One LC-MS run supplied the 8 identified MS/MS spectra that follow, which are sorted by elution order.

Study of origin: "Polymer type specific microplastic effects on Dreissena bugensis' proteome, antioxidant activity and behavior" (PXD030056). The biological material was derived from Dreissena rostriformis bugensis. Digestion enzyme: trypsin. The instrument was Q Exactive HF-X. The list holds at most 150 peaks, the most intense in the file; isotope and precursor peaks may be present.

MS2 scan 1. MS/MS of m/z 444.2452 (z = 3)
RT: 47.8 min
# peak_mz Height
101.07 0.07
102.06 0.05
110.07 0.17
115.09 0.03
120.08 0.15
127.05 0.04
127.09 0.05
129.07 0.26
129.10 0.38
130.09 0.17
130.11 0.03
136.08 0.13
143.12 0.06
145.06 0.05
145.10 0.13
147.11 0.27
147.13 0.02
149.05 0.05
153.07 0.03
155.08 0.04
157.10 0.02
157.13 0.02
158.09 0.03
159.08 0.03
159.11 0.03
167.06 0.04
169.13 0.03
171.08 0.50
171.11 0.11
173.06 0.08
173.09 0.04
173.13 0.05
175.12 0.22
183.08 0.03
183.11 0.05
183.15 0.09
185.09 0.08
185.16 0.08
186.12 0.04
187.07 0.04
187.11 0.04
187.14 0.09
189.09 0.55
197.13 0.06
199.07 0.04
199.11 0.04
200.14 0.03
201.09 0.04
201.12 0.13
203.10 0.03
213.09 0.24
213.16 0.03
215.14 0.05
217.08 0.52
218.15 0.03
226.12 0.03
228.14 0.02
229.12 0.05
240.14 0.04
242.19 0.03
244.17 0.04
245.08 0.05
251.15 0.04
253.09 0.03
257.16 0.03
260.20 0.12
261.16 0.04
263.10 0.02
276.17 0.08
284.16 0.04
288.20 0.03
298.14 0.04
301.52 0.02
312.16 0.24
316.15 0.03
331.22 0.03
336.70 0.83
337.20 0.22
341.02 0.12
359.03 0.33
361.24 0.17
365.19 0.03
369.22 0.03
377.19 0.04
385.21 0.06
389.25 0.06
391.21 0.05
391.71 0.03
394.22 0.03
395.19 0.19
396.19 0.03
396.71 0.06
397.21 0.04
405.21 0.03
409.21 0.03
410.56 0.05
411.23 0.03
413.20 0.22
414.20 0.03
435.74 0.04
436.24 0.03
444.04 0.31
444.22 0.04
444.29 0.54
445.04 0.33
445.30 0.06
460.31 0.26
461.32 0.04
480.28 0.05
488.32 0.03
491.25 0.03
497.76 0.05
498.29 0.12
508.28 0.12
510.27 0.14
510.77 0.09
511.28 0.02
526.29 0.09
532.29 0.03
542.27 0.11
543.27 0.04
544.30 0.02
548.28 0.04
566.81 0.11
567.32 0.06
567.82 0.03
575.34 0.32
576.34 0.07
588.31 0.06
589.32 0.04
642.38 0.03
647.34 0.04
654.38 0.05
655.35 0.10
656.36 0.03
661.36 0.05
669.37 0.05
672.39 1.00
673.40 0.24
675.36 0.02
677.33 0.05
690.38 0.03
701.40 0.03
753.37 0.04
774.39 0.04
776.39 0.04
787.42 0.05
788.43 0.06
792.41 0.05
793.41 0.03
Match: TPLGGIHLHETR (probable)
Ion assignments: 175.12: y1 | 276.17: y2 | 405.21: y3 | 542.27: y4 | 655.35: y5 | 792.41: y6 | 396.71: y6²⁺ | 510.27: y9²⁺ | 566.81: y10²⁺ | 410.56: y11³⁺ | 199.11: b2 | 369.22: b4 | 158.09: y1-NH3 | 171.11: a2 | 102.06: imm E | 110.07: imm H | 397.21: y6²⁺ isotope | 510.77: y9²⁺ isotope | 511.28: y9²⁺ 2nd isotope | 543.27: y4 isotope | 567.32: y10²⁺ isotope | 567.82: y10²⁺ 2nd isotope | 656.36: y5 isotope | 793.41: y6 isotope

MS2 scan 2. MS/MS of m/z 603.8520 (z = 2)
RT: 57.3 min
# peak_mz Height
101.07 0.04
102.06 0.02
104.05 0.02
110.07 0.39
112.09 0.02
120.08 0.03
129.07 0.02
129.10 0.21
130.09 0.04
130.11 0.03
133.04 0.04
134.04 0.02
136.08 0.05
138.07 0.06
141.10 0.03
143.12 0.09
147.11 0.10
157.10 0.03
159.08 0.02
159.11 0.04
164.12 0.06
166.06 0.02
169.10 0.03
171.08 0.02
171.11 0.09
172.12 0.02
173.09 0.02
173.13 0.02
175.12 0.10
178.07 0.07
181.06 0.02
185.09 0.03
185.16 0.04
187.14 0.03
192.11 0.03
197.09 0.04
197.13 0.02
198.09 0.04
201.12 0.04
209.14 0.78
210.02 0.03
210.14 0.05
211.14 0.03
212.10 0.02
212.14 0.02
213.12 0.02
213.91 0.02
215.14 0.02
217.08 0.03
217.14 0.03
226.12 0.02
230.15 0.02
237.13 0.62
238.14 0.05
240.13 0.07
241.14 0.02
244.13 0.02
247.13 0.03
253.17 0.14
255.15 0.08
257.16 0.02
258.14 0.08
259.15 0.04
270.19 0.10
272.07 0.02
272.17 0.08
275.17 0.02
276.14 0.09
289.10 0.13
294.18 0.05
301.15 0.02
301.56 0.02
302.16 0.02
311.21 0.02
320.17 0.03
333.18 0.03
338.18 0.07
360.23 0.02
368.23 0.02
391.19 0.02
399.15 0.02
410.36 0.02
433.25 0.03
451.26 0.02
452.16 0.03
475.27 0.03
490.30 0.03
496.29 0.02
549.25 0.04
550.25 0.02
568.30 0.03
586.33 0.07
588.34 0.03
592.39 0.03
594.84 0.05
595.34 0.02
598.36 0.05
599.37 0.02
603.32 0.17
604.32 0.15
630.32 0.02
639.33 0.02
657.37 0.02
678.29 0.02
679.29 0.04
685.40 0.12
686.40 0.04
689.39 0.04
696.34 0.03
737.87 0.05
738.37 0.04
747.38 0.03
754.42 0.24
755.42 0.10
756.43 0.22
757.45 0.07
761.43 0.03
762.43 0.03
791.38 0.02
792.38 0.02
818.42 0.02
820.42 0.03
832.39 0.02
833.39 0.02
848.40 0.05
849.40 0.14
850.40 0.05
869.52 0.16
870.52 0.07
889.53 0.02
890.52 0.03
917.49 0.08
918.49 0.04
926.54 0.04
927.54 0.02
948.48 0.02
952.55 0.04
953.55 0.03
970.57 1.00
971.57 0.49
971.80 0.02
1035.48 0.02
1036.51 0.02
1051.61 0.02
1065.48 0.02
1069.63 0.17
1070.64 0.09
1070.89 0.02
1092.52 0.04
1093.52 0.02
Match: HVTIASGGVIPR (confident)
Ion assignments: 175.12: y1 | 272.17: y2 | 598.36: y6 | 685.40: y7 | 756.43: y8 | 869.52: y9 | 970.57: y10 | 1069.63: y11 | 237.13: b2 | 338.18: b3 | 451.26: b4 | 255.15: y2-NH3 | 368.23: y3-NH3 | 952.55: y10-H2O | 1051.61: y11-H2O | 320.17: b3-H2O | 433.25: b4-H2O | 209.14: a2 | 594.84: prec-H2O²⁺ | 129.10: int. GV-CO | 157.10: int. GV | 159.08: int. AS | 173.13: int. VT-CO | 187.14: int. TI-CO | 197.13: int. TI-H2O | 201.12: int. VT | 211.14: int. IP | 215.14: int. TI | 301.15: int. SGGV | 110.07: imm H | 112.09: imm R-NH3 | 130.11: int. GV-CO isotope | 210.14: a2 isotope | 238.14: b2 isotope | 595.34: prec-H2O²⁺ isotope | 686.40: y7 isotope | 870.52: y9 isotope | 953.55: y10-H2O isotope | 971.57: y10 isotope | 1070.64: y11 isotope
Likely interfering peptide: C(cam)QYPAPNSLR/2 at m/z 603.29, with 289.10: b2 | 452.16: b3 | 586.33: y5 | 657.37: y6 | 754.42: y7

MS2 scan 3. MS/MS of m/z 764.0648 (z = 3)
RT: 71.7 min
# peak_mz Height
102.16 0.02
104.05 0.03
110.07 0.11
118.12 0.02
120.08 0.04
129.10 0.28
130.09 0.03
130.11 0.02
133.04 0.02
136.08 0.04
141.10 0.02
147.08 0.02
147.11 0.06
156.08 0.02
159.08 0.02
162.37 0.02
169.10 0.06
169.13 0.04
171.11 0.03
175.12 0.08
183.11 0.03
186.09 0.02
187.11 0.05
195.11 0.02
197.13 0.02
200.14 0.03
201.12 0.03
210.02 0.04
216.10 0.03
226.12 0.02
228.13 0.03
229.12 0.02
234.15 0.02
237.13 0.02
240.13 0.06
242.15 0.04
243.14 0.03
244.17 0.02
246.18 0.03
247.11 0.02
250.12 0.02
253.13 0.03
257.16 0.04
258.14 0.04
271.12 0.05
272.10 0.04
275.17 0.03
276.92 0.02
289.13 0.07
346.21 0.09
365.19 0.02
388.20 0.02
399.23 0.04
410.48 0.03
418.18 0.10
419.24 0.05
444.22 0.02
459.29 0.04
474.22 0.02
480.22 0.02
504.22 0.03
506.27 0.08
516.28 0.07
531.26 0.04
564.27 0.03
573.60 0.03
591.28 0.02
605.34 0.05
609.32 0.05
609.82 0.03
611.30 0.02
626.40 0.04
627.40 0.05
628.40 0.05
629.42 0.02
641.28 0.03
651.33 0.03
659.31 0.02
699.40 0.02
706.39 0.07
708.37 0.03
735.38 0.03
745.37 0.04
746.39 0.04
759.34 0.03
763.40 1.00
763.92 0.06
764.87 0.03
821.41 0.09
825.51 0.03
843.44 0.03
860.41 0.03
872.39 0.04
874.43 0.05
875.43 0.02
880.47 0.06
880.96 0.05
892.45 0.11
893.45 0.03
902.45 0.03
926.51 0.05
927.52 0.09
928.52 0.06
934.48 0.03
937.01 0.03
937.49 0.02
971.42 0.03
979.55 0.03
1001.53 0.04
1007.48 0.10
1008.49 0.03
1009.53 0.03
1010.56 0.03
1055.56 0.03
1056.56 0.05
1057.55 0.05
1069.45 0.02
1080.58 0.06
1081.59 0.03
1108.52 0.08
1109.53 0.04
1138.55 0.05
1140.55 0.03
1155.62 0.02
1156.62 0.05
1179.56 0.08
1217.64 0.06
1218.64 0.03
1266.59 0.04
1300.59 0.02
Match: C(cam)KELGALAMVHAENGHLIAQK (confident)
Ion assignments: 147.11: y1 | 275.17: y2 | 346.21: y3 | 459.29: y4 | 1080.58: y10 | 1217.64: y11 | 609.32: y11²⁺ | 880.47: y17²⁺ | 937.01: y18²⁺ | 1001.53: y19²⁺ | 289.13: b2 | 418.18: b3 | 531.26: b4 | 659.31: b6 | 843.44: b8 | 129.10: y1-H2O | 130.09: y1-NH3 | 257.16: y2-H2O | 258.14: y2-NH3 | 271.12: b2-H2O | 272.10: b2-NH3 | 133.04: a1 | 242.15: int. LGA | 104.05: imm M | 110.07: imm H | 130.11: y1-H2O isotope | 609.82: y11²⁺ isotope | 1218.64: y11 isotope

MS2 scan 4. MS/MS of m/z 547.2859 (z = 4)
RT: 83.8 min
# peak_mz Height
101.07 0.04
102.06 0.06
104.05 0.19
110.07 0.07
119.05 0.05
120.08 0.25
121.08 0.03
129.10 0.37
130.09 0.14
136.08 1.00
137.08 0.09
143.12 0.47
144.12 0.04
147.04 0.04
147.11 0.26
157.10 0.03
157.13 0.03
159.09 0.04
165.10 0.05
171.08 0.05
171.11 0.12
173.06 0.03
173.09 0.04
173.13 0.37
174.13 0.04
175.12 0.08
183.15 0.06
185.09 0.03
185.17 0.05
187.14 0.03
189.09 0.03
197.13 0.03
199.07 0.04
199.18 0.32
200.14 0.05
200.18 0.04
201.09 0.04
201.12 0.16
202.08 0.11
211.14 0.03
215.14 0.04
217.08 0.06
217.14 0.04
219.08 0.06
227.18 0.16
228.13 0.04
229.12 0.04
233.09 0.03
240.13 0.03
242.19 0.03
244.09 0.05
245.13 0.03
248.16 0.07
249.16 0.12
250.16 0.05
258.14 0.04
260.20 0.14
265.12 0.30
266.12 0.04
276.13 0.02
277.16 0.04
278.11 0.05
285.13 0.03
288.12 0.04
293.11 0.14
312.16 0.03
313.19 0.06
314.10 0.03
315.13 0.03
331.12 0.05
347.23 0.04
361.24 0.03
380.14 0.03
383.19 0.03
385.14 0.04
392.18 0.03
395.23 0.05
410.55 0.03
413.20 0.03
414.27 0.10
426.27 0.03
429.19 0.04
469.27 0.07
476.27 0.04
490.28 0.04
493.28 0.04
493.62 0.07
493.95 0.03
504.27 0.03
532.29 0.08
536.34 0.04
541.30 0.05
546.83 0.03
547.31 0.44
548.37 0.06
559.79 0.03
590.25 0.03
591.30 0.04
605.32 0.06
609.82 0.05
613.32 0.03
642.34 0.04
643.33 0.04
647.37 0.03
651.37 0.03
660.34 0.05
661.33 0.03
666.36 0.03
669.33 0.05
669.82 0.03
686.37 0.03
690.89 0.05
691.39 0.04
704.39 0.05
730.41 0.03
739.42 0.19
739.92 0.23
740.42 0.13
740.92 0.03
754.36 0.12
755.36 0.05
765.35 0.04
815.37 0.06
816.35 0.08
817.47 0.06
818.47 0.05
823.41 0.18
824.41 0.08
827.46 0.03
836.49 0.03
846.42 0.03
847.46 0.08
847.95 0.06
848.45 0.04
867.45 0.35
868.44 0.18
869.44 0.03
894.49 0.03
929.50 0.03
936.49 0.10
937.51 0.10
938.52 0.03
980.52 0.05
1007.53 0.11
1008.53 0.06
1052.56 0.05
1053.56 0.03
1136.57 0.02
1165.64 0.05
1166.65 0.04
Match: YESLTDPSKLDTGKDLYIK (confident)
Ion assignments: 147.11: y1 | 260.20: y2 | 536.34: y4 | 651.37: y5 | 836.49: y7 | 469.27: y8²⁺ | 313.19: y8³⁺ | 1052.56: y9 | 1165.64: y10 | 647.37: y11²⁺ | 690.89: y12²⁺ | 739.42: y13²⁺ | 493.28: y13³⁺ | 847.46: y15²⁺ | 293.11: b2 | 380.14: b3 | 129.10: y1-H2O | 130.09: y1-NH3 | 242.19: y2-H2O | 730.41: y13-H2O²⁺ | 265.12: a2 | 392.18: int. DLY | 426.27: int. PSKL | 541.30: int. PSKLD | 642.34: int. PSKLDT | 102.06: imm E | 136.08: imm Y | 137.08: imm Y isotope | 266.12: a2 isotope | 493.62: y13³⁺ isotope | 493.95: y13³⁺ 2nd isotope | 691.39: y12²⁺ isotope | 739.92: y13²⁺ isotope | 740.42: y13²⁺ 2nd isotope | 740.92: y13²⁺ 3rd isotope | 847.95: y15²⁺ isotope | 848.45: y15²⁺ 2nd isotope | 1053.56: y9 isotope | 1166.65: y10 isotope

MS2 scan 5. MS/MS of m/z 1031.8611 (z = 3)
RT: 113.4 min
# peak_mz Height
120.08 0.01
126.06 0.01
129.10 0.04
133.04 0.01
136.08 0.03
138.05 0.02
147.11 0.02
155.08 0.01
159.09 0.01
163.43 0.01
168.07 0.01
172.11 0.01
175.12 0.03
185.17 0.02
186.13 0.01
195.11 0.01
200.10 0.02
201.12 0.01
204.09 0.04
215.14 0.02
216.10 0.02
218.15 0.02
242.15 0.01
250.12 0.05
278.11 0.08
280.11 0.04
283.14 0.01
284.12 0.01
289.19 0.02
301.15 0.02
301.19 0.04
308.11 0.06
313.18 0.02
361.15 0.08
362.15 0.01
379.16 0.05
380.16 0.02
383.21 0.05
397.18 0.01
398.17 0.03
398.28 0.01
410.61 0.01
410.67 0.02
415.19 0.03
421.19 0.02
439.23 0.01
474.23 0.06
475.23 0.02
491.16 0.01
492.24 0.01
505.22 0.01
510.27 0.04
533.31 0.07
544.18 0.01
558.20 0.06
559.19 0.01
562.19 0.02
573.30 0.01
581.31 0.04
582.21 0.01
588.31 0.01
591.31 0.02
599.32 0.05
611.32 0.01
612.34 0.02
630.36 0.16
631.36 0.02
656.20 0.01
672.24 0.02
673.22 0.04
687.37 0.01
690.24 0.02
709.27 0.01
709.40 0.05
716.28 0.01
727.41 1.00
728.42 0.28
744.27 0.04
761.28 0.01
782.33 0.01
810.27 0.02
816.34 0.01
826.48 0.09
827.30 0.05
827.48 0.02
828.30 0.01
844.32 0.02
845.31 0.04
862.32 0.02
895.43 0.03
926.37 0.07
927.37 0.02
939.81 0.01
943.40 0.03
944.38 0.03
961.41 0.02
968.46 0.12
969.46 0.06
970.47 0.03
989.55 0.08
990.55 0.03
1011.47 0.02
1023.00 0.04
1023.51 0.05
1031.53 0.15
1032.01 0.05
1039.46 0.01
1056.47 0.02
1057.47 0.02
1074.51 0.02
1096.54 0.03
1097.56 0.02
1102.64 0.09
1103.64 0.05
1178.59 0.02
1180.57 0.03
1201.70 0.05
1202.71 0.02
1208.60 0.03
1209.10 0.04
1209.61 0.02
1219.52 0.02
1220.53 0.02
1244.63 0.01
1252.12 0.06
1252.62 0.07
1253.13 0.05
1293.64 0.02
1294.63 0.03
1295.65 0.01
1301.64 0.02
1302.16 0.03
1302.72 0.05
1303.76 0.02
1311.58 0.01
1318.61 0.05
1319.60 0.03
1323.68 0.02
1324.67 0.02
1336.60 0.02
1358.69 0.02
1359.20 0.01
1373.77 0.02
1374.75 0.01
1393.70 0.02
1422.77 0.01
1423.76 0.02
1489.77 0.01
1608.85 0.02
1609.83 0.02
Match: NYTLVSGGTDNHLIWVNLKPMEIDAHR (probable)
Ion assignments: 175.12: y1 | 383.21: y3 | 611.32: y5 | 968.46: y8 | 1096.54: y9 | 1323.68: y11 | 1422.77: y12 | 1608.85: y13 | 1208.60: y21²⁺ | 1252.12: y22²⁺ | 1301.64: y23²⁺ | 278.11: b2 | 379.16: b3 | 492.24: b4 | 591.31: b5 | 361.15: b3-H2O | 474.23: b4-H2O | 573.30: b5-H2O | 250.12: a2 | 136.08: imm Y | 159.09: imm W | 380.16: b3 isotope | 475.23: b4-H2O isotope | 969.46: y8 isotope | 970.47: y8 2nd isotope | 1209.10: y21²⁺ isotope | 1252.62: y22²⁺ isotope | 1253.13: y22²⁺ 2nd isotope | 1324.67: y11 isotope | 1423.76: y12 isotope

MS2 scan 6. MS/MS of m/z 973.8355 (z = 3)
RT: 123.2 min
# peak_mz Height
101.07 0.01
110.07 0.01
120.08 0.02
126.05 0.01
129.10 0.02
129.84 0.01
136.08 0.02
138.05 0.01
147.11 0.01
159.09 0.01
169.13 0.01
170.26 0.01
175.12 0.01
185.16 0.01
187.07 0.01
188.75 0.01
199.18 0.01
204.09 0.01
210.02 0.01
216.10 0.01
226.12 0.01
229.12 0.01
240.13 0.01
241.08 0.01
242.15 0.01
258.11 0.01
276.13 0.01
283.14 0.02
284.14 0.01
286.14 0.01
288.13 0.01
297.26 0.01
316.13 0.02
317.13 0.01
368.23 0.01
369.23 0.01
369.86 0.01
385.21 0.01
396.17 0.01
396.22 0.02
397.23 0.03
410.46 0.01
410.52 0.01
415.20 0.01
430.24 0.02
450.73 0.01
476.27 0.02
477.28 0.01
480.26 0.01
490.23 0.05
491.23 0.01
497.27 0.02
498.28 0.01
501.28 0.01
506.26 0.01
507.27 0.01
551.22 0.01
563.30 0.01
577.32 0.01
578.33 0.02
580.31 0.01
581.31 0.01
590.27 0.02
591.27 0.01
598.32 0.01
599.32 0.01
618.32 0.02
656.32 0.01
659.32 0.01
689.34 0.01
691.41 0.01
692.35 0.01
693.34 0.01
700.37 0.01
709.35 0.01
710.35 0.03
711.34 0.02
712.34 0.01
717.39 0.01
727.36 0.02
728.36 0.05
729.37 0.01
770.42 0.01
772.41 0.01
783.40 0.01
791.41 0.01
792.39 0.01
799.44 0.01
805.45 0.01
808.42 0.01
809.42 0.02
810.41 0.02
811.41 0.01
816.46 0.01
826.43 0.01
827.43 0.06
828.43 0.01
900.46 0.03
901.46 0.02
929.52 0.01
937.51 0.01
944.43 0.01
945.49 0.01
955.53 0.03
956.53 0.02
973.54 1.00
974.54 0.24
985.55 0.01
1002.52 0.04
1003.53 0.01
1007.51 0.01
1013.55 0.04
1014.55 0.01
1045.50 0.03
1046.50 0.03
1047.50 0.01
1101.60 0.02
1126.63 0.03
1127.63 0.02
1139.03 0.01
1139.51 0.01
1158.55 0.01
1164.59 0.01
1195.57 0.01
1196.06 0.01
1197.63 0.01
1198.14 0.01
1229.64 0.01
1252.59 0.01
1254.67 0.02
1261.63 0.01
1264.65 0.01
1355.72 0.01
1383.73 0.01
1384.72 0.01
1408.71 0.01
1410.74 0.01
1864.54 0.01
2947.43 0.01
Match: MLREELQLLQEQGSYVGEVVKPMDK (confident)
Ion assignments: 147.11: y1 | 490.23: y4 | 618.32: y5 | 717.39: y6 | 816.46: y7 | 1002.52: y9 | 1101.60: y10 | 1264.65: y11 | 1408.71: y13 | 659.32: b5 | 772.41: b6 | 900.46: b7 | 450.73: b7²⁺ | 1013.55: b8 | 507.27: b8²⁺ | 1126.63: b9 | 1254.67: b10 | 1383.73: b11 | 129.10: y1-H2O | 700.37: y6-NH3 | 799.44: y7-NH3 | 985.55: a8 | 1355.72: a11 | 286.14: int. VGE | 385.21: int. VGEV | 101.07: imm Q | 136.08: imm Y | 901.46: b7 isotope | 1003.53: y9 isotope | 1014.55: b8 isotope | 1127.63: b9 isotope | 1384.72: b11 isotope
Likely interfering peptide: WEVLISDYHDLSGDKLPC(cam)VVPSAC(cam)R/3 at m/z 972.81, with 175.12: y1 | 316.13: b2 | 415.20: b3 | 590.27: y5 | 689.34: y6 | 1045.50: y9

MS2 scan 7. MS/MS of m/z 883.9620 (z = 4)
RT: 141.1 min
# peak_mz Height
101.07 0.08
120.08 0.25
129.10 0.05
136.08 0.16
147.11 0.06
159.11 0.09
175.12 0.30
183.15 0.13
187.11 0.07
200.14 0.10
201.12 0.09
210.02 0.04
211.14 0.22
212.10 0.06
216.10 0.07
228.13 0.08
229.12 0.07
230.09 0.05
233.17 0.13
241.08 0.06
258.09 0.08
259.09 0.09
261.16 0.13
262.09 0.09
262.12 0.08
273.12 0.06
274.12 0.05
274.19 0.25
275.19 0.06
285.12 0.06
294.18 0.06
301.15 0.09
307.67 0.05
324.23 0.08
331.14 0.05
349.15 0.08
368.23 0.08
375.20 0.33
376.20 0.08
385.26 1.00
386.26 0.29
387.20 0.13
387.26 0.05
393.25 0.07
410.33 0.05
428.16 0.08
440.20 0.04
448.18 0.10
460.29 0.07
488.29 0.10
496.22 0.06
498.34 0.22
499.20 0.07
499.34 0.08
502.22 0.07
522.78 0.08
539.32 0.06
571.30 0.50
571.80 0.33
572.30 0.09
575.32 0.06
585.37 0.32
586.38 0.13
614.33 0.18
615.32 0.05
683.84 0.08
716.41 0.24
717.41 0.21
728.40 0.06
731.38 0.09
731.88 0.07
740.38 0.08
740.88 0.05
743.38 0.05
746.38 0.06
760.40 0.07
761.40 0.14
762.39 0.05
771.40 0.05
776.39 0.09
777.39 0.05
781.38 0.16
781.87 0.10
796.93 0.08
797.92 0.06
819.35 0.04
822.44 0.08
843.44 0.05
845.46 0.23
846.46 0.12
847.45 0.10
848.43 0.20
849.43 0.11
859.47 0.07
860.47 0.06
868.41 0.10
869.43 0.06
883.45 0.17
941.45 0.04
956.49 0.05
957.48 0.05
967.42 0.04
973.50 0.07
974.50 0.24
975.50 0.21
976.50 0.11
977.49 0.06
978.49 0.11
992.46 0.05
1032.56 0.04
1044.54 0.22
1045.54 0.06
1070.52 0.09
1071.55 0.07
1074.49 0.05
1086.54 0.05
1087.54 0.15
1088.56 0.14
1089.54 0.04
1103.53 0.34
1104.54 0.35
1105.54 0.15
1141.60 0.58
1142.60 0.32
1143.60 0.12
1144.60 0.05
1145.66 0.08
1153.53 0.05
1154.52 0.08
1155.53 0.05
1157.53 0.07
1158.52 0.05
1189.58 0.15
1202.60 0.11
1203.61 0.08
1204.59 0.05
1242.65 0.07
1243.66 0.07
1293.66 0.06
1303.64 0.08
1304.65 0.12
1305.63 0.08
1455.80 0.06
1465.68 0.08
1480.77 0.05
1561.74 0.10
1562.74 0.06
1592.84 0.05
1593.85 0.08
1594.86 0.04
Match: SVNM(ox)PIIGGHSGVTIIPLISQC(cam)TPPVSFPQDVR (confident)
Ion assignments: 175.12: y1 | 274.19: y2 | 614.33: y5 | 307.67: y5²⁺ | 761.40: y6 | 848.43: y7 | 1044.54: y9 | 522.78: y9²⁺ | 1141.60: y10 | 571.30: y10²⁺ | 1242.65: y11 | 187.11: b2 | 301.15: b3 | 448.18: b4 | 771.40: b7 | 683.84: b14²⁺ | 740.38: b15²⁺ | 1592.84: b16 | 796.93: b16²⁺ | 845.46: b17²⁺ | 1293.66: b25²⁺ | 743.38: y6-H2O | 1045.54: b11-CH4SO | 731.38: b15-H2O²⁺ | 159.11: a2 | 228.13: int. IGG | 294.18: int. PPV | 324.23: int. PII | 539.32: int. PLISQ | 101.07: imm Q | 120.08: imm F | 275.19: y2 isotope | 571.80: y10²⁺ isotope | 731.88: b15-H2O²⁺ isotope | 740.88: b15²⁺ isotope | 849.43: y7 isotope | 1142.60: y10 isotope | 1143.60: y10 2nd isotope | 1144.60: y10 3rd isotope | 1243.66: y11 isotope | 1593.85: b16 isotope | 1594.86: b16 2nd isotope

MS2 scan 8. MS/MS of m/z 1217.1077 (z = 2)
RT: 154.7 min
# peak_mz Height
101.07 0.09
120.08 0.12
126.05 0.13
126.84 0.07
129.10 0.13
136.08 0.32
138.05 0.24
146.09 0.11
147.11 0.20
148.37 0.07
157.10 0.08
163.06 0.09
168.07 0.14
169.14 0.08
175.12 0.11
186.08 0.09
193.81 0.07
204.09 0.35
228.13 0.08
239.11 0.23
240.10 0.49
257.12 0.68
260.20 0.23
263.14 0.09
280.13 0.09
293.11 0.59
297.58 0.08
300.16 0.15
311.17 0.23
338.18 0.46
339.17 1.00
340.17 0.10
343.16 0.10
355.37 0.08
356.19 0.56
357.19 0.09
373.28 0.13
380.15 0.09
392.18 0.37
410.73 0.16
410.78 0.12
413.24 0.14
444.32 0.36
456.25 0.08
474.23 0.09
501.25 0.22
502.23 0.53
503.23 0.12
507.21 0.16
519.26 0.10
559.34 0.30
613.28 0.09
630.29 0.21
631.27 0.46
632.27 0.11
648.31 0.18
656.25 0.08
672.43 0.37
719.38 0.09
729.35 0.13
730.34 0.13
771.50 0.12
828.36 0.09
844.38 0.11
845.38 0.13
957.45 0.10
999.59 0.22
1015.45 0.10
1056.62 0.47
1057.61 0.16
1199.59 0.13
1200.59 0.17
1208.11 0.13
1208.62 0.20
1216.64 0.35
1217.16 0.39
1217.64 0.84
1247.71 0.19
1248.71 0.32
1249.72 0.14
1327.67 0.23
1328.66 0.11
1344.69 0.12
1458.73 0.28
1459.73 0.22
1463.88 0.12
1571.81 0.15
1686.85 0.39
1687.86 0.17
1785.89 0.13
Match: QQVYEVDLNQC(cam)GPMVLDALIK (confident)
Ion assignments: 147.11: y1 | 260.20: y2 | 373.28: y3 | 444.32: y4 | 559.34: y5 | 672.43: y6 | 771.50: y7 | 999.59: y9 | 1056.62: y10 | 1344.69: y12 | 1458.73: y13 | 1571.81: y14 | 1686.85: y15 | 1785.89: y16 | 257.12: b2 | 356.19: b3 | 519.26: b4 | 648.31: b5 | 129.10: y1-H2O | 1327.67: y12-NH3 | 239.11: b2-H2O | 240.10: b2-NH3 | 338.18: b3-H2O | 339.17: b3-NH3 | 501.25: b4-H2O | 502.23: b4-NH3 | 630.29: b5-H2O | 631.27: b5-NH3 | 729.35: b6-H2O | 730.34: b6-NH3 | 844.38: b7-H2O | 845.38: b7-NH3 | 1199.59: b10-H2O | 101.07: a1 | 1208.11: prec-H2O²⁺ | 228.13: int. QV | 263.14: int. VY | 293.11: int. YE | 300.16: int. LDA | 343.16: int. DLN | 392.18: int. VYE | 413.24: int. LDAL | 507.21: int. YEVD | 136.08: imm Y | 340.17: b3-NH3 isotope | 357.19: b3 isotope | 632.27: b5-NH3 isotope | 1200.59: b10-H2O isotope | 1208.62: prec-H2O²⁺ isotope | 1328.66: y12-NH3 isotope | 1459.73: y13 isotope | 1687.86: y15 isotope